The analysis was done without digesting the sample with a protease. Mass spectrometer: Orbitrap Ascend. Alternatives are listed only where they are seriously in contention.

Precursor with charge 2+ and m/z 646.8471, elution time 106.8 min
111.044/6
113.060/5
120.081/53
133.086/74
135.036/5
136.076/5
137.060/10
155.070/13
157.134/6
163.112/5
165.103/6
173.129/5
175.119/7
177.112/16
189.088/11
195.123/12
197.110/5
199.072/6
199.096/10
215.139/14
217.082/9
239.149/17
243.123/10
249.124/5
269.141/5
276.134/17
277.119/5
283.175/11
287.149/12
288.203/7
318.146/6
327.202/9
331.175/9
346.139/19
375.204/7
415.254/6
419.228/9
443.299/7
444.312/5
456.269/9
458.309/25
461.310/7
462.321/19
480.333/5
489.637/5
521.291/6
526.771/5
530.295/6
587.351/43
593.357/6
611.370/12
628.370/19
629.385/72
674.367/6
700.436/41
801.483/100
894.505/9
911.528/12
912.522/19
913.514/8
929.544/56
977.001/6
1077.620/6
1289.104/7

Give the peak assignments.
y7 801.483, y8 929.544, imm(F) 120.081, y5 587.351, y6 700.436, y4 458.309, y8-17 912.522, b3-18 346.139, internal-FQ 276.134, internal-TI 215.139, y8-18 911.528, a2 189.088, b2 217.082, y8-18(2+) 456.269, y2 288.203, y1 175.119, b2-18 199.072, y9-17(2+) 530.295, internal-TF 249.124

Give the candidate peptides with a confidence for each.
DTFQTIEGIIR - very strong, 99%

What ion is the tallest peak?
m/z 801.483 is due to y7, that is, the last 7 residues (TIEGIIR), charge 1+.